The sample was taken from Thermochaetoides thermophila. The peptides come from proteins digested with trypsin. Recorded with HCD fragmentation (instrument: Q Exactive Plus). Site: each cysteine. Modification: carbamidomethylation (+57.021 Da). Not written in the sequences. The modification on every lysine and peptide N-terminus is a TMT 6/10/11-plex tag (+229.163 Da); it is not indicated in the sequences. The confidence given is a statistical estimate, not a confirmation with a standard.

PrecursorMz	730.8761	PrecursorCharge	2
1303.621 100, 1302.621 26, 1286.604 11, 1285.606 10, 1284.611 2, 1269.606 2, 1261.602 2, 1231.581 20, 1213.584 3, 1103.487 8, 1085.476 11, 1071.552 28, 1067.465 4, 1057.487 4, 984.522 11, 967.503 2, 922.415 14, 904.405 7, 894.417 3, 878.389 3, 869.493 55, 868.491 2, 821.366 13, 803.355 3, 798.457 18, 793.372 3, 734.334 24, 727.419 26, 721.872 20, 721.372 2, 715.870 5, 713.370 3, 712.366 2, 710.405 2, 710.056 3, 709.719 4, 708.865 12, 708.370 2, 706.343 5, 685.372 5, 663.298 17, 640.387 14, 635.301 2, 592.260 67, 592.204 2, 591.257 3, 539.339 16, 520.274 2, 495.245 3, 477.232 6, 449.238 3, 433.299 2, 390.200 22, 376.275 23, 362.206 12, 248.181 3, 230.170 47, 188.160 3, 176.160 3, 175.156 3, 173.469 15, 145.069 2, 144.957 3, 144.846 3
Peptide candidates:
  CSN(+0.98)AASTYK, probability 0.99
PTMs: deamidation on N3
Chemical formula: C56[13C]8H103N13[15N]2O21S
Monoisotopic mass: 1459.7383 Da
Precursor mass error: -0.4 ppm
Share of listed intensity explained: 63%
Bonds covered: 8 of 8
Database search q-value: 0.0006
Source protein: Glucanase (CTHT_0050750, G0SD43)
Location: 266-274
Precursor neutral mass: 1459.738 Da
Order not fixed by the main ion series: none
Interpreted peaks:
592.260  b3
869.493  y6
230.170  tag ion
1071.552  y8
727.419  y4
734.334  b5
376.275  y1
390.200  b1
721.872  parent-H2O^2+
798.457  y5
663.298  b4
539.339  y2
922.415  b7
640.387  y3
821.366  b6
362.206  a1
1085.476  b8
984.522  y7
904.405  b7-H2O
477.232  b2
706.343  a5
1057.487  a8
1067.465  b8-H2O
793.372  a6
803.355  b6-H2O
894.417  a7
449.238  a2
635.301  a4
967.503  y7-NH3